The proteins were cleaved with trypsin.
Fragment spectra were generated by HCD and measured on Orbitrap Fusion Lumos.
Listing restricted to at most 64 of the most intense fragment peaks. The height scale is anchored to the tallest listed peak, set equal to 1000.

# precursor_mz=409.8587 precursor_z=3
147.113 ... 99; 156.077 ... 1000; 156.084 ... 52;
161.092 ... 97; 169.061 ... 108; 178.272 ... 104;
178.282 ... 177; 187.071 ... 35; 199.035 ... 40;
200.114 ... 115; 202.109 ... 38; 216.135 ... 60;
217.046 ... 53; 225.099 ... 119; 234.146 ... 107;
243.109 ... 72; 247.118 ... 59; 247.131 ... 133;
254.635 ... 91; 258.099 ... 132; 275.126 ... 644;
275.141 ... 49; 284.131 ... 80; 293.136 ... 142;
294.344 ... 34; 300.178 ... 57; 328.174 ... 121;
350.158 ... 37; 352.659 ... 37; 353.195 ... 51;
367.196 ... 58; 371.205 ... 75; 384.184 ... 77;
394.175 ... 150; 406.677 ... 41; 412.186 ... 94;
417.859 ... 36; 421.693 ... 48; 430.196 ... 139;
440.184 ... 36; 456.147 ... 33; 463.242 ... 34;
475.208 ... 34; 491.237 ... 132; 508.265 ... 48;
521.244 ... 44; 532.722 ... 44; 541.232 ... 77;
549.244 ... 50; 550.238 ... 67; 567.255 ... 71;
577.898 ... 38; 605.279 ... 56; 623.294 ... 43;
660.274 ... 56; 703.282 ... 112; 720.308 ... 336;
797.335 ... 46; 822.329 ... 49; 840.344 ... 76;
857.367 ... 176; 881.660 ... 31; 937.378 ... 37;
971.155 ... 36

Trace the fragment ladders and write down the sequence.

Since the precursor at m/z 409.8587 has charge 3+, its neutral mass is 1226.554 Da.

The y series goes from the C-terminus, and its starting value is water plus a proton (19.018):
y1 147.113: +128.095 = K
y2 234.146: +87.033 = S
y3 371.205: +137.059 = H
y4 508.265: +137.060 = H
y5 623.294: +115.029 = D
Taking the last y ion from MH+ leaves 604.27 = a gap that this step does not resolve

The b series is read from the N-terminus and starts from a proton (1.007):
b ion 200.114: +199.107 = a gap that may be A + Q (this step gives no order)
b ion 328.174: +128.060 = Q
b ion 491.237: +163.063 = Y
b ion 605.279: +114.042 = N
b ion 720.308: +115.029 = D
b ion 857.367: +137.059 = H
From the last b ion up to MH+ less water: 352.18 = a gap that this step does not resolve

The steps fix [gap 199.107]QYNDHHSK, where a mass stands for residues that they leave open.

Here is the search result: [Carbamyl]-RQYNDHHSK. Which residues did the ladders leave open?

Gap 199.107 -> [Carbamyl]-R (199.107)
Peptide mass: 1226.554 Da (calculated).

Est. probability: 85%
Peaks accounted for: 156.077 = b2-NH3++, 275.126 = HH internal, 720.308 = b5, 857.367 = b6, 247.131 = HH-CO internal, 491.237 = b3, 328.174 = b2, 225.099 = HS internal, 200.114 = b1, 703.282 = b5-NH3, 234.146 = y2, 147.113 = y1, 254.635 = y4++, 541.232 = b8++, 840.344 = b6-NH3, 371.205 = y3, 216.135 = y2-H2O, 300.178 = a2, 605.279 = b4, 353.195 = y3-H2O, 508.265 = y4, 532.722 = b8-NH3++, 623.294 = y5, 463.242 = a3